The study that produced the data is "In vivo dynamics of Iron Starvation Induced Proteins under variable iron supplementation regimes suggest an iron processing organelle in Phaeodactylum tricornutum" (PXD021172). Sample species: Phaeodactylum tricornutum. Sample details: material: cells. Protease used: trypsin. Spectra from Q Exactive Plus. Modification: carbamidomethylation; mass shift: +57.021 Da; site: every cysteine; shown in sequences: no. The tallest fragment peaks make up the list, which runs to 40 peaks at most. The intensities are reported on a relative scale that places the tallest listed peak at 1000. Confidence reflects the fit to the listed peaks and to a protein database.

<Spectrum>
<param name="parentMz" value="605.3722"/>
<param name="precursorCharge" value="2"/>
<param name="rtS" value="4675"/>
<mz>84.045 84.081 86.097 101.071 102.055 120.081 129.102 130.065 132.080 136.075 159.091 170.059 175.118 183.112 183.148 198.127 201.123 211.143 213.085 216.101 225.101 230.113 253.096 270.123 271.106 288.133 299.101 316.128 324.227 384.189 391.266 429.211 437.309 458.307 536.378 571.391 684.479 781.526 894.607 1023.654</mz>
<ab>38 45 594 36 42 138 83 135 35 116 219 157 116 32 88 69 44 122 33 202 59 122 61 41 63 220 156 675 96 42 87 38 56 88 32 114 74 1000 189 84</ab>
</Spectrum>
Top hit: WEIPLILVAR, probability 99%
Error: +1.4 ppm; Explained intensity: 70%; Backbone bonds with an ion: 7 of 9; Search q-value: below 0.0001; Source protein: NAD(P)-binding protein (PTTT1_LOCUS45333, A0A8J9SEI5); Taxon: Phaeodactylum tricornutum; Observed mass: 1208.730 Da
Matched peaks: 175.118 y1 | 458.307 y4 | 571.391 y5 | 684.479 y6 | 781.526 y7 | 391.266 y7++ | 894.607 y8 | 1023.654 y9 | 316.128 b2 | 429.211 b3 | 288.133 a2 | 183.148 int. IP-CO | 211.143 int. IP | 324.227 int. IPL | 437.309 int. IPLI | 536.378 int. PLILV | 84.045 imm. E-H2O | 86.097 imm. L/I | 102.055 imm. E | 159.091 imm. W